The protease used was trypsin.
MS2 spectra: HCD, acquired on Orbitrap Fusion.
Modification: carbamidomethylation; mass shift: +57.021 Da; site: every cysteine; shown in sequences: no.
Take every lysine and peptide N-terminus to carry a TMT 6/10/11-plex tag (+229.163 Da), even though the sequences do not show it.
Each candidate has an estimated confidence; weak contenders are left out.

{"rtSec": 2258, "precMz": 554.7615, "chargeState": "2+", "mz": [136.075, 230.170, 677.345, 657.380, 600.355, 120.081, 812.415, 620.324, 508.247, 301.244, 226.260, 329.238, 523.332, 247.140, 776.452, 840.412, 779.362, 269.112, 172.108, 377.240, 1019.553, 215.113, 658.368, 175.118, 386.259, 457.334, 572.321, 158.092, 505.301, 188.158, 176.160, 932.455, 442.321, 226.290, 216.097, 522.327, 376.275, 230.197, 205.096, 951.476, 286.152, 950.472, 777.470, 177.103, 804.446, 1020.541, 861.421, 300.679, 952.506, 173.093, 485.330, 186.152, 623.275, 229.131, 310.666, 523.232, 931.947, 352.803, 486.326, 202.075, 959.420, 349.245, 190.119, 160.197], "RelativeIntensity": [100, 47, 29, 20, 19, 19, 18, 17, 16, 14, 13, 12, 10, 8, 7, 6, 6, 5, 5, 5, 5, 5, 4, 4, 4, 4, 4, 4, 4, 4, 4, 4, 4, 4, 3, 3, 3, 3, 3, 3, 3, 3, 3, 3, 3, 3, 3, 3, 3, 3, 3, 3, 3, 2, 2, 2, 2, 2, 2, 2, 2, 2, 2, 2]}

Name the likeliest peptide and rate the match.
FQDGYYS
How sure: 0.95

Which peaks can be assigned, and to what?
m/z 136.08: imm Y
m/z 230.17: whole tag
m/z 677.35: b4
m/z 120.08: imm F
m/z 812.42: a5
m/z 620.32: b3
m/z 840.41: b5
m/z 269.11: y2
m/z 377.24: b1
m/z 505.30: b2
m/z 349.25: a1

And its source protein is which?
ATP-dependent DNA/RNA helicase DHX36 (DHX36, Q9H2U1), residues 1002 to 1008.

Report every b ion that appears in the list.
b1, b2, b3, b4 and b5.

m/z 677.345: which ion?
Assignment for m/z 677.345: b4, i.e. the first 4 residues (FQDG), charge 1+.

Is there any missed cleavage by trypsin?
No missed cleavages.